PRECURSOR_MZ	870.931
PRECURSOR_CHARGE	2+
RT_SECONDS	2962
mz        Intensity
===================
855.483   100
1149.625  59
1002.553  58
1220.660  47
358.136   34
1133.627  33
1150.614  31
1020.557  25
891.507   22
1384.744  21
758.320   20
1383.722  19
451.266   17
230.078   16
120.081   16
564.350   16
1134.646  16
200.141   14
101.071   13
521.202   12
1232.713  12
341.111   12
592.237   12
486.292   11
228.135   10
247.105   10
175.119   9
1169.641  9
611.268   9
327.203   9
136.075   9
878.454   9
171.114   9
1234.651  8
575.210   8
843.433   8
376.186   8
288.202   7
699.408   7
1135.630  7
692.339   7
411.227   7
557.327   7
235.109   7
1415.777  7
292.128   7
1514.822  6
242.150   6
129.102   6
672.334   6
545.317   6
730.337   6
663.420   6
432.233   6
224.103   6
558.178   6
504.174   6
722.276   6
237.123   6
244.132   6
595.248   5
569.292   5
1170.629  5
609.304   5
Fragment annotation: [(101.071, "Q immonium"), (120.081, "F immonium"), (136.075, "Y immonium"), (175.119, "y1+"), (230.078, "b2+"), (235.109, "internal YA"), (292.128, "internal QY"), (341.111, "b3-NH3+"), (358.136, "b3+"), (432.233, "y3+"), (504.174, "b4-NH3+"), (521.202, "b4+"), (545.317, "y4+"), (575.210, "b5-NH3+"), (592.237, "b5+"), (722.276, "b6-NH3+"), (855.483, "y8+"), (1002.553, "y9+"), (1149.625, "y10+"), (1220.660, "y11+"), (1383.722, "y12+")]
Top candidate: DNQYAFFPAAALAWR - 0.99
Modifications: none
Theoretical neutral mass: 1739.8420 Da
Bond coverage: 9 of 14
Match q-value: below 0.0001
Source protein: TonB-dependent receptor plug (Celly_1216, F0RG78)
Taxon: Cellulophaga lytica
Precursor neutral mass: 1739.847 Da
Order not fixed by the main ion series: D1-N2, P8-A11, A13-W14
Further peaks fit a co-eluting peptide: NIVFVEELVAAAPEIK [z=2] - b2+ 228.135, b3+ 327.203, y4+ 486.292, y5+ 557.327, y7+ 699.408, y11+ 1169.641, y13+ 1415.777

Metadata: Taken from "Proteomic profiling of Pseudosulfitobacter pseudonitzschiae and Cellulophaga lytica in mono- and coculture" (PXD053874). Organisms in this study: Cellulophaga lytica and Pseudosulfitobacter pseudonitzschiae. Recorded for this sample: material: cells from agar colonies; medium: RMAR agar (1.2% agar). Digestion protease: trypsin. Mass spectrometer Orbitrap Exploris 480, fragmentation HCD.